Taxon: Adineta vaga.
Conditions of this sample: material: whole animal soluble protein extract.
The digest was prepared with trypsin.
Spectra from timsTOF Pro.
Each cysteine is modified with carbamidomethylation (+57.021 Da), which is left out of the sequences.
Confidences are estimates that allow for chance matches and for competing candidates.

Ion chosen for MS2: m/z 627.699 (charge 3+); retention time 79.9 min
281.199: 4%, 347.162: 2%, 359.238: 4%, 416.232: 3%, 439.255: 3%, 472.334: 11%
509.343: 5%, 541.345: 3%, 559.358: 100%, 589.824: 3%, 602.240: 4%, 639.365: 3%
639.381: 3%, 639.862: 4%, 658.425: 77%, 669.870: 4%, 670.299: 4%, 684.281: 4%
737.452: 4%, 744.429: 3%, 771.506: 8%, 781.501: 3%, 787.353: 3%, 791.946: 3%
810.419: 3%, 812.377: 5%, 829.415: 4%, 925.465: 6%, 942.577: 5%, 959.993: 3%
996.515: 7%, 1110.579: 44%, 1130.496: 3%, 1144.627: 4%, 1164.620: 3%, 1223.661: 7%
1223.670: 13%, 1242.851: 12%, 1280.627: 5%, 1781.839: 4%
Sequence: GKLPILDSDGNLVSLIAR (45%); GKLPIIDSDGNLVSLIAR (45%)
The sequence fits with Ile and with Leu.
Neutral mass: 1880.075 Da
Labelled peaks for the first candidate:
b_3-H2O	281.199
y_3	359.238
internal PILD	439.255
b_5	509.343
y_5-H2O	541.345
y_5	559.358
y_6	658.425
b_7	737.452
y_7	771.506
y_15 2+	791.946
y_9	942.577
b_11	1110.579
y_11	1144.627
b_12	1223.661